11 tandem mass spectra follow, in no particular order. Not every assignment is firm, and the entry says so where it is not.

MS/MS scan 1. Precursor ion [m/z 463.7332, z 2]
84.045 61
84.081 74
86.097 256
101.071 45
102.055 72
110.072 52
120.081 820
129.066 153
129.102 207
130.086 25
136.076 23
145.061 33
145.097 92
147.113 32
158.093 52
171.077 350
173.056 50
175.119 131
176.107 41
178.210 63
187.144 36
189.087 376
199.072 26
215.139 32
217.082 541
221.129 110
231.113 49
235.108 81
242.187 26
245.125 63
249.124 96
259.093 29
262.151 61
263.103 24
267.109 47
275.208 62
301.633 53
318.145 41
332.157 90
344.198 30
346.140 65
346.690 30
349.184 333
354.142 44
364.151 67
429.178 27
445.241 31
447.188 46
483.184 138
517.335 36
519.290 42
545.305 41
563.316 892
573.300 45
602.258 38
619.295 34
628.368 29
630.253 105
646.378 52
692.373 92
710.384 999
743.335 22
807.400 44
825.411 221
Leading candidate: no reliable match

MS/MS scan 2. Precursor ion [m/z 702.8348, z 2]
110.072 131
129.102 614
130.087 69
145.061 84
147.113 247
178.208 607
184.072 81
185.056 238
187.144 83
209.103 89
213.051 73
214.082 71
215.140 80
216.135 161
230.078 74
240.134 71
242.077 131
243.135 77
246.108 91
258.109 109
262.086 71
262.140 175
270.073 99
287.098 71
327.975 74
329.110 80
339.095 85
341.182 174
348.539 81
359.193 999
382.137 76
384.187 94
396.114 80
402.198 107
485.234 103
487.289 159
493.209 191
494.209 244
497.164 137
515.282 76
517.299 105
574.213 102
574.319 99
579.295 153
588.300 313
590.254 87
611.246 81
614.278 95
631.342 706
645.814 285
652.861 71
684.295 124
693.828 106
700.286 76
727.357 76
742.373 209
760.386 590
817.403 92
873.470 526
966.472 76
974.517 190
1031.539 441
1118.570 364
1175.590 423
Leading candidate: NN[+0.9840]GSGTLEGSKPDK
Assignment confidence: very high, 98%
Fragment annotation:
| m/z | ion |
|---|---|
| 359.193 | y3 |
| 631.342 | y6 |
| 129.102 | y1-H2O |
| 760.386 | y7 |
| 873.470 | y8 |
| 1031.539 | y10 |
| 1175.590 | y12 |
| 1118.570 | y11 |
| 588.300 | y12(2+) |
| 645.814 | y13(2+) |
| 147.113 | y1 |
| 742.373 | y7-H2O |
| 974.517 | y9 |
| 262.140 | y2 |
| 341.182 | y3-H2O |
| 216.135 | int(SK) |
| 487.289 | y4 |
| 579.295 | y12-H2O(2+) |
| 402.198 | int(EGSK) |
| 693.828 | p-H2O(2+) |
| 574.319 | y5 |
| 270.073 | b3-NH3 |
| 246.108 | int(SGT) |
| 145.061 | int(GS) |
| 187.144 | int(TL-CO) |
| 215.140 | int(TL) |
| 243.135 | int(LE) |
| 230.078 | b2 |
| 213.051 | b2-NH3 |
| 287.098 | b3 |
| 130.087 | y1-NH3 |

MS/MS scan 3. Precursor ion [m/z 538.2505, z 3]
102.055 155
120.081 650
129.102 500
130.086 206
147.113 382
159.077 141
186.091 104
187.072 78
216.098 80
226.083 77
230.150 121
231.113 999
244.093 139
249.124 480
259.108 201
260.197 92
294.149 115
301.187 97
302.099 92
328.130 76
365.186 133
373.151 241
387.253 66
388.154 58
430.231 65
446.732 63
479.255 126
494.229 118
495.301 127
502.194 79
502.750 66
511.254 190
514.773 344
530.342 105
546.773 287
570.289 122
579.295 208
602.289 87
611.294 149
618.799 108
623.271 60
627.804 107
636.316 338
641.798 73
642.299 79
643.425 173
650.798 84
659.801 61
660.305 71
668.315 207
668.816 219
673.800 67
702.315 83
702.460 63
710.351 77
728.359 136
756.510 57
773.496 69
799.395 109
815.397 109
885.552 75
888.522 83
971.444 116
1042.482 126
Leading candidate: EFNEAERLEEAM[+15.9949]K picked at isotope +1
Assignment confidence: very high, 99%
Fragment annotation:
| m/z | ion |
|---|---|
| 120.081 | immonium F |
| 129.102 | y1-H2O |
| 249.124 | a2 |
| 147.113 | y1 |
| 514.773 | y9-CH4SO(2+) |
| 636.316 | y11-CH4SO(2+) |
| 546.773 | y9(2+) |
| 373.151 | b3-H2O |
| 668.816 | y11(2+) M+1 |
| 579.295 | y10-CH4SO(2+) |
| 668.315 | y11(2+) |
| 130.086 | y1-NH3 |
| 259.108 | b2-H2O |
| 511.254 | y8(2+) |
| 102.055 | a1 |
| 611.294 | y10(2+) |
| 244.093 | int(NE) |
| 365.186 | y3 |
| 479.255 | y8-CH4SO(2+) |
| 230.150 | y2-CH4SO |
| 494.229 | y4 |
| 294.149 | y2 |
| 301.187 | y3-CH4SO |
| 602.289 | y10-H2O(2+) |
| 650.798 | b11-H2O(2+) |
| 216.098 | int(NE-CO) |
| 502.194 | b4-H2O |
| 226.083 | int(NE-H2O) |
| 660.305 | b11(2+) M+1 |
| 430.231 | y4-CH4SO |
| 446.732 | y7(2+) |
| 659.801 | b11(2+) |
| 623.271 | y5 |

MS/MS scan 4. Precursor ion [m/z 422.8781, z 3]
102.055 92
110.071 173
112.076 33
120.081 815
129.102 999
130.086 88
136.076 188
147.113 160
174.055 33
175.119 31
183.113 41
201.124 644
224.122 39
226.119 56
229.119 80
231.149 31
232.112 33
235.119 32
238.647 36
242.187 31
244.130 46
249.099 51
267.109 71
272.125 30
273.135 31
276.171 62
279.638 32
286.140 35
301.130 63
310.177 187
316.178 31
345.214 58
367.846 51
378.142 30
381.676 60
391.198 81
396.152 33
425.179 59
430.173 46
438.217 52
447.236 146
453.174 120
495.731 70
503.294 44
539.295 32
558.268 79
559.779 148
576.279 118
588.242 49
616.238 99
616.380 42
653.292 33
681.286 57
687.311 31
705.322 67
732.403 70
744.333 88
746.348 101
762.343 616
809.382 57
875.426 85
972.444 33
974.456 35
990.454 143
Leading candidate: no confident match

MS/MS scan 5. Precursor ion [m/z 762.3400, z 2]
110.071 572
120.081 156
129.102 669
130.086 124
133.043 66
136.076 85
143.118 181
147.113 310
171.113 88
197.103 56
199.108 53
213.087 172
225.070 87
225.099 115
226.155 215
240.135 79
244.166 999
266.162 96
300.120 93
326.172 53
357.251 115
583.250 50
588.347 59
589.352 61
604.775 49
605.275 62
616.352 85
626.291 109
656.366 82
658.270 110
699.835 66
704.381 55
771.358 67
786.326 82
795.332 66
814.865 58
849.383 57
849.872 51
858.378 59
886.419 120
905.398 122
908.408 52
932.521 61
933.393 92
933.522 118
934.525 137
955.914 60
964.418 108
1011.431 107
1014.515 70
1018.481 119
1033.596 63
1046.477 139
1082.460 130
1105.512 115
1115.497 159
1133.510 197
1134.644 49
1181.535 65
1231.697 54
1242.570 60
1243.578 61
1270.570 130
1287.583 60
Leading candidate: none found

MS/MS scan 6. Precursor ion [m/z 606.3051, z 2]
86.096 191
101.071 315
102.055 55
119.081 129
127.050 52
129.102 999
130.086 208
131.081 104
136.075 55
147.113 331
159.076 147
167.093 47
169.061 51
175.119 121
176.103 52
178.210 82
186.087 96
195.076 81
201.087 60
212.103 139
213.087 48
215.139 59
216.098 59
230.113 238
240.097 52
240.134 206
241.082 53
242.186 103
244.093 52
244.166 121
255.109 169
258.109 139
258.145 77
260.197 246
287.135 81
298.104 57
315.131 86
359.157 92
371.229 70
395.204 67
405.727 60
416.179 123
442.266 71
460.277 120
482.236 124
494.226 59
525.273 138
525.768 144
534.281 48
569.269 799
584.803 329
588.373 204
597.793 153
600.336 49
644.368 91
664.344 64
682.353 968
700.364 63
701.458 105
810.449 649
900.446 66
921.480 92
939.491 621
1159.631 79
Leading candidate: [+42.0106]-TQEKLSSGYR picked at isotope +1
Assignment confidence: high, 90%
Fragment annotation:
| m/z | ion |
|---|---|
| 682.353 | y6 |
| 569.269 | y5 |
| 810.449 | y7 |
| 939.491 | y8 |
| 101.071 | immonium Q |
| 86.096 | immonium L/I |
| 525.768 | y9-NH3(2+) |
| 525.273 | y9-H2O(2+) |
| 482.236 | y4 |
| 175.119 | y1 |
| 921.480 | y8-H2O |
| 371.229 | int(EKL) |
| 395.204 | y3 |
| 664.344 | y6-H2O |
| 405.727 | y7(2+) |
| 136.075 | immonium Y |
| 102.055 | immonium E |
| 534.281 | y9(2+) |

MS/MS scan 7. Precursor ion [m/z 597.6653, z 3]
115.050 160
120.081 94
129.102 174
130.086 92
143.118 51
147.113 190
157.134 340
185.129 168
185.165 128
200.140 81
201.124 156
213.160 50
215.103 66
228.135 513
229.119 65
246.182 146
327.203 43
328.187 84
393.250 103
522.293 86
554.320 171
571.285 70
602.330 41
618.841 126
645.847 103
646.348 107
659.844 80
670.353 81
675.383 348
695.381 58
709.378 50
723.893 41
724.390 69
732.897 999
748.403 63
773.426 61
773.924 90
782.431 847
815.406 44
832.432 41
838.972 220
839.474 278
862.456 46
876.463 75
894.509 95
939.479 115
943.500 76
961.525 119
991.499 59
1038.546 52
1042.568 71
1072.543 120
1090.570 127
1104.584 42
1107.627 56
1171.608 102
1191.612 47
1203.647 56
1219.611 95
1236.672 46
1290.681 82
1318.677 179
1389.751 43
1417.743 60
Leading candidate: [+42.0106]-ALVDLEGRPFKEFVK picked at isotope +1
Assignment confidence: very high, 99%
Fragment annotation:
| m/z | ion |
|---|---|
| 732.897 | y12(2+) |
| 782.431 | y13(2+) |
| 675.383 | y11(2+) |
| 839.474 | y14(2+) M+1 |
| 838.972 | y14(2+) |
| 147.113 | y1 |
| 129.102 | y1-H2O |
| 554.320 | b5 |
| 201.124 | int(DL-CO) |
| 246.182 | y2 |
| 185.165 | int(LV-CO) |
| 618.841 | y10(2+) |
| 393.250 | y3 |
| 894.509 | y7 |
| 120.081 | immonium F |
| 130.086 | y1-NH3 |
| 773.924 | y13-NH3(2+) |
| 522.293 | y4 |
| 328.187 | int(LVD) |
| 724.390 | y12-NH3(2+) |
| 215.103 | int(VD) |
| 229.119 | int(DL) |
| 748.403 | int(PFKEFV) |
| 773.426 | y13-H2O(2+) |
| 1107.627 | y9 |
| 213.160 | int(LV) |
| 1236.672 | y10 |
| 723.893 | y12-H2O(2+) |

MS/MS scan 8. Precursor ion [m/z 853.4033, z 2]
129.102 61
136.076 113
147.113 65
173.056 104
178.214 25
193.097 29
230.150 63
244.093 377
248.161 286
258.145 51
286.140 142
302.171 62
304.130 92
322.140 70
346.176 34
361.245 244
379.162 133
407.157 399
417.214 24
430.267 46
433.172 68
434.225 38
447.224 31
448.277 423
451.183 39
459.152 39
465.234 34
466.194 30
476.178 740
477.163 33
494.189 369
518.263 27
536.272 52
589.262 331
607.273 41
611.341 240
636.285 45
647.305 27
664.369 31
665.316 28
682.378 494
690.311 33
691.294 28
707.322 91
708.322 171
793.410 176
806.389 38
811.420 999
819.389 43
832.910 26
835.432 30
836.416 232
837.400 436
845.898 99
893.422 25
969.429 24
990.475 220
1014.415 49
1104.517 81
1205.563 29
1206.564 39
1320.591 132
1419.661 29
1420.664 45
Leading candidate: unknown

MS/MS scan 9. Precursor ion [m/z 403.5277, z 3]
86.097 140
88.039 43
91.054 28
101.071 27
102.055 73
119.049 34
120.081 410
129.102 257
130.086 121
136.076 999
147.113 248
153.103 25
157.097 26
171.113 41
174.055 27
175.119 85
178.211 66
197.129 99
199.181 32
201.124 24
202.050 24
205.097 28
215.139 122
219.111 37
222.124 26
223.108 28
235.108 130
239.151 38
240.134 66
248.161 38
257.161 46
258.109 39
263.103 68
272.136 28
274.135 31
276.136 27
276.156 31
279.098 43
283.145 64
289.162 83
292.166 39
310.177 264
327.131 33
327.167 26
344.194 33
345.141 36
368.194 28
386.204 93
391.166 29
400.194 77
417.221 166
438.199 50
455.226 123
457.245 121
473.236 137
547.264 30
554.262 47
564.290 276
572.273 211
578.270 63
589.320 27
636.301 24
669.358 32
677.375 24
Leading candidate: no confident match

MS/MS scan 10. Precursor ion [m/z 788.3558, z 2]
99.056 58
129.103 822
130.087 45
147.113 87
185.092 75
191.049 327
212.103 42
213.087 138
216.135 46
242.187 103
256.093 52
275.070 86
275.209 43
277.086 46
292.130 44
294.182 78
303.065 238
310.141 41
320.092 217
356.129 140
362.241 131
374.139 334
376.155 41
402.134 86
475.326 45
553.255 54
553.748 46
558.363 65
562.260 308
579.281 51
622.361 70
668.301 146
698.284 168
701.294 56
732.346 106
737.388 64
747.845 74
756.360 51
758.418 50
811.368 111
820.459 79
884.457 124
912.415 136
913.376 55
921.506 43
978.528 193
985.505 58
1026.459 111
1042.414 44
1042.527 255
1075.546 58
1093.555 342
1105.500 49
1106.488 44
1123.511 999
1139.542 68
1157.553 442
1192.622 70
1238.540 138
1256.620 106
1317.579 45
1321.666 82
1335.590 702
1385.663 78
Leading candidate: [+42.0106]-M[+15.9949]EVDGTFDM[+15.9949]ISKK picked at isotope +1
Assignment confidence: high, 90%
Fragment annotation:
| m/z | ion |
|---|---|
| 129.103 | y1-H2O |
| 1157.553 | y10 |
| 1093.555 | y10-CH4SO |
| 1042.527 | y9 |
| 978.528 | y9-CH4SO |
| 362.241 | y3 |
| 884.457 | y7 |
| 1256.620 | y11 |
| 147.113 | y1 |
| 1321.666 | y12-CH4SO |
| 820.459 | y7-CH4SO |
| 1385.663 | y12 |
| 622.361 | y5 |
| 1192.622 | y11-CH4SO |
| 1139.542 | y10-H2O |
| 558.363 | y5-CH4SO |
| 737.388 | y6 |
| 985.505 | y8 |
| 579.281 | y10(2+) |
| 475.326 | y4 |
| 130.087 | y1-NH3 |
| 275.209 | y2 |
| 921.506 | y8-CH4SO |

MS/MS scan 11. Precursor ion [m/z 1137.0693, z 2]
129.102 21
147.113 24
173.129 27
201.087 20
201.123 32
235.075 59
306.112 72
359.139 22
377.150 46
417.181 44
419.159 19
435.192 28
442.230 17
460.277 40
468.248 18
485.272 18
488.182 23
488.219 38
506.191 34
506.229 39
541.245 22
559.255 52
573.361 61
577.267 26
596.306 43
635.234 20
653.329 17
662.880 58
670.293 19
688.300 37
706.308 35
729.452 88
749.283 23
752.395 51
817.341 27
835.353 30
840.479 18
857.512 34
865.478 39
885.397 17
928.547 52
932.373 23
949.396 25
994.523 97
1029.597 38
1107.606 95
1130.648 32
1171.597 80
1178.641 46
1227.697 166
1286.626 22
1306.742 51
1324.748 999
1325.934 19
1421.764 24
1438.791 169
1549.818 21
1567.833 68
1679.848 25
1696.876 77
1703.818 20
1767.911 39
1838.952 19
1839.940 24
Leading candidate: TVSM[+15.9949]AAEENPPTTAQGVLEIAK
Assignment confidence: very high, 99%
Fragment annotation:
| m/z | ion |
|---|---|
| 1324.748 | y13 |
| 1438.791 | y14 |
| 1227.697 | y12 |
| 729.452 | y7 |
| 1696.876 | y16 |
| 306.112 | int(SM[+15.9949]A) |
| 1567.833 | y15 |
| 573.361 | y5 |
| 235.075 | int(SM[+15.9949]) |
| 662.880 | y13(2+) |
| 928.547 | y9 |
| 559.255 | b6-H2O |
| 1306.742 | y13-H2O |
| 377.150 | int(SM[+15.9949]AA) |
| 417.181 | b4-H2O |
| 596.306 | int(PPTTAQ) |
| 460.277 | y4 |
| 506.229 | b5 |
| 1767.911 | y17 |
| 488.219 | b5-H2O |
| 1029.597 | y10 |
| 688.300 | b7-H2O |
| 706.308 | b7 |
| 857.512 | y8 |
| 201.123 | b2 |
| 1130.648 | y11 |
| 835.353 | b8 |
| 435.192 | b4 |
| 817.341 | b8-H2O |
| 173.129 | a2 |
| 577.267 | b6 |
| 949.396 | b9 |
| 1679.848 | y16-NH3 |
| 1421.764 | y14-NH3 |
| 147.113 | y1 |
| 1839.940 | y18 M+1 |
| 932.373 | b9-NH3 |
| 1549.818 | y15-H2O |
| 129.102 | y1-H2O |
| 201.087 | int(AE) |
| 1838.952 | y18 |
| 419.159 | int(M[+15.9949]AAE) |
| 840.479 | y8-NH3 |
| 468.248 | int(PPTTA) |
| 442.230 | b5-CH4SO |
| 885.397 | b9-CH4SO |

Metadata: Organism: Borreliella burgdorferi.